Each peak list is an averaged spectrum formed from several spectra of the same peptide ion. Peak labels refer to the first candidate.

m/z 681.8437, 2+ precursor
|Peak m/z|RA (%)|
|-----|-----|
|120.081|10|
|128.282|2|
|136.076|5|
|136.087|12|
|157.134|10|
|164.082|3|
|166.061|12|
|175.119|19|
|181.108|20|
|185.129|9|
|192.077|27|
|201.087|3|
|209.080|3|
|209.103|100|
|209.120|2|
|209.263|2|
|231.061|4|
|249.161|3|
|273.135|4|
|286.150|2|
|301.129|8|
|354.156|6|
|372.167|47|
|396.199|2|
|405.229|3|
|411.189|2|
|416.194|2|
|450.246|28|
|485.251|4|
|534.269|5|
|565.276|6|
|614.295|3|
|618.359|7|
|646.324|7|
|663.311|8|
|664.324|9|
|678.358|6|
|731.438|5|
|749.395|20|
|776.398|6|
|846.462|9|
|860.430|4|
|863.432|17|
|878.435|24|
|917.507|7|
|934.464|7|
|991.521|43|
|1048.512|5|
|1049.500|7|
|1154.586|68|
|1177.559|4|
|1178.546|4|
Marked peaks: b2 at 209.103, y9 at 1154.586, b3 at 372.167, y8 at 991.521, y3 at 450.246, y7 at 878.435, a2 at 181.108, y6 at 749.395, y1 at 175.119, internal AL-CO at 157.134, immonium F at 120.081, internal AL at 185.129, internal HY at 301.129, y10 2+ at 646.324, y5 at 678.358, b3-H2O at 354.156, y4 at 565.276, immonium Y at 136.076, internal HY-CO at 273.135, b4 at 485.251, y7-H2O at 860.430, b5 at 614.295, internal EA at 201.087, y2-NH3 at 286.150
First choice: AHYLEALDFQR
Assignment confidence: high
Modified residues: none
Molecular formula: C62H91N17O18
Residues whose order the peaks leave open: F9-Q10

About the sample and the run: The biological material was derived from Escherichia coli. Fragmentation mode: HCD.